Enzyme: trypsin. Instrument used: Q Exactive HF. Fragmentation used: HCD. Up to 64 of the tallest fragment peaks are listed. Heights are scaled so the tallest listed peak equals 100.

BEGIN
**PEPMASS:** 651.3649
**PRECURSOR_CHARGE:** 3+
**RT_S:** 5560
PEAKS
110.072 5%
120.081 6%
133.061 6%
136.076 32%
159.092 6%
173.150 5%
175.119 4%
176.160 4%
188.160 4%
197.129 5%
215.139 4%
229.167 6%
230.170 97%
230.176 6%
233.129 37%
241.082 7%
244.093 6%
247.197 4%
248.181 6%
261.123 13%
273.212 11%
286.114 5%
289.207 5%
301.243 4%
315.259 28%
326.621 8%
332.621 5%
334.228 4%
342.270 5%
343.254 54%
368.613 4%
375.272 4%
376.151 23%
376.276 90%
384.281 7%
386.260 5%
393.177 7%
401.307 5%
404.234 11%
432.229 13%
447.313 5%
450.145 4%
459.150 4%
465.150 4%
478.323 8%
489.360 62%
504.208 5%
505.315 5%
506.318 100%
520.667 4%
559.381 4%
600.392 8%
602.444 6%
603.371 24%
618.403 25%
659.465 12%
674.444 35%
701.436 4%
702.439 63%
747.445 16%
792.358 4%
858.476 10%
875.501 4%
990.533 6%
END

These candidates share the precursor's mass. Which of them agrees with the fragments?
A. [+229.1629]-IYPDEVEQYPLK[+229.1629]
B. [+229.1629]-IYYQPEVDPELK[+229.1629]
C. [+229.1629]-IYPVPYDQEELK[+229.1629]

[+229.1629]-IYPVPYDQEELK[+229.1629], option C. The counts of b and y ions that match are 5 for A, 5 for B and 10 for C.

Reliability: near certain, 99%
Peak assignments: 136.076 is imm. Y; 197.129 is int(PV); 230.170 is whole tag; 233.129 is int(YP-CO); 244.093 is int(DQ); 261.123 is int(YP); 315.259 is a1; 343.254 is b1; 376.151 is int(PYD); 376.276 is y1; 478.323 is a2; 489.360 is y2; 504.208 is int(PYDQ); 506.318 is b2; 600.392 is y3-H2O; 603.371 is b3; 618.403 is y3; 674.444 is a4; 702.439 is b4; 747.445 is y4; 858.476 is y5-NH3; 875.501 is y5; 990.533 is y6